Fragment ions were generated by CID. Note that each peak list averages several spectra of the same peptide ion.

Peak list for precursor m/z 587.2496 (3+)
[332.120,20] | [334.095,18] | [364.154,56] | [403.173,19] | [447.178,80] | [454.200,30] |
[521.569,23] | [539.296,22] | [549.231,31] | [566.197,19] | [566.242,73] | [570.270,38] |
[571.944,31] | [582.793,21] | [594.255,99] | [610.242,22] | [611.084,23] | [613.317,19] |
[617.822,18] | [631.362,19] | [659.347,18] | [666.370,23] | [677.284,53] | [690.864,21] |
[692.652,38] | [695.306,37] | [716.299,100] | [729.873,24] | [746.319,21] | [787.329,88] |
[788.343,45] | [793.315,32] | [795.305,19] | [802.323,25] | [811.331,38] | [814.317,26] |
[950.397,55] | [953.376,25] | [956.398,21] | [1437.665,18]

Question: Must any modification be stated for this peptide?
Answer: Yes, the following: oxidation on M1 and carbamidomethylation on C12.

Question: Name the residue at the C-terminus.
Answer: Lysine, written K.

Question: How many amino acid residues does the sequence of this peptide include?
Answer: Its length is 14 residues.

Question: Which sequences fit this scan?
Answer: M(ox)ADLFTDYADFC(cam)FK
Est. probability: 0.99

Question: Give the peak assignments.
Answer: 334.095 b3, 447.178 b4, 454.200 y3, 594.255 b5, 677.284 b6-H2O, 695.306 b6, 716.299 y5, 746.319 b7-CH4SO, 787.329 y6, 788.343 y6 isotope, 950.397 y7

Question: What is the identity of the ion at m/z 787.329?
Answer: At m/z 787.329: y6, corresponding to the last 6 residues (ADFCFK), charge 1+.